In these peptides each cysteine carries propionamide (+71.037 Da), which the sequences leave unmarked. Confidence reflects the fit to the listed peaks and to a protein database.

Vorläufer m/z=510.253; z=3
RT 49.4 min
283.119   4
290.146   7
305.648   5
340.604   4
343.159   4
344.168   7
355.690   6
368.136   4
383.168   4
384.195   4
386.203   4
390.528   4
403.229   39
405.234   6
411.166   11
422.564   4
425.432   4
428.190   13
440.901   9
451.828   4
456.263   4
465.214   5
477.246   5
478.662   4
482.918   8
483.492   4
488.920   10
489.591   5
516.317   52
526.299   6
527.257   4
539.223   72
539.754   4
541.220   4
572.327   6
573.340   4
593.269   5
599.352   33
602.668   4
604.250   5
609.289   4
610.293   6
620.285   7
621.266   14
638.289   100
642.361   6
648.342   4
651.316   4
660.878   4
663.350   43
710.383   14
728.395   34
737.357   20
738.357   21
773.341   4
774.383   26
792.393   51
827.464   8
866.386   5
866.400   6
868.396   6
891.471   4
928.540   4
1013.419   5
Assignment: SGHEQVVEM[Oxidation]LLDR (confidence 0.99)
Modified residues: oxidation on M9
Monoisotopic mass: 1527.7351 Da
Backbone bonds with an ion: 8 of 12
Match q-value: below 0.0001
Source protein: Ankyrin-3 (ANK3, Q12955)
Residues: 311-323
Organism: Homo sapiens
Measured neutral mass: 1527.737 Da
Residues whose order the peaks leave open: S1-E4, D12-R13
Fragment matches:
638.289 → b(6)
539.223 → b(5)
516.317 → y(4)
792.393 → y(6)
663.350 → y(5)
403.229 → y(3)
728.395 → y(6)-CH4SO
599.352 → y(5)-CH4SO
774.383 → y(6)-H2O
737.357 → b(7)
621.266 → b(6)-NH3
411.166 → b(4)
488.920 → p-CH4SO³⁺
827.464 → y(7)-CH4SO
620.285 → b(6)-H2O
290.146 → y(2)
866.400 → b(8)
610.293 → a(6)
1013.419 → b(9)
386.203 → y(3)-NH3
891.471 → y(7)
383.168 → a(4)

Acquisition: The sample comes from Homo sapiens. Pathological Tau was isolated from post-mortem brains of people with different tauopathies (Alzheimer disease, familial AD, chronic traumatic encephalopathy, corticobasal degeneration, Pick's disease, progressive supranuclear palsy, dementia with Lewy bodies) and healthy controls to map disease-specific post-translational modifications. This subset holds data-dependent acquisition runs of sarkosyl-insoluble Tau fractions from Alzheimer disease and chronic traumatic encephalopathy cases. Conditions of this sample: material: cerebral cortex; clinical group: chronic traumatic encephalopathy; extract: sarkosyl-insoluble fraction. Proteins were digested with trypsin. Instrument used: timsTOF Pro.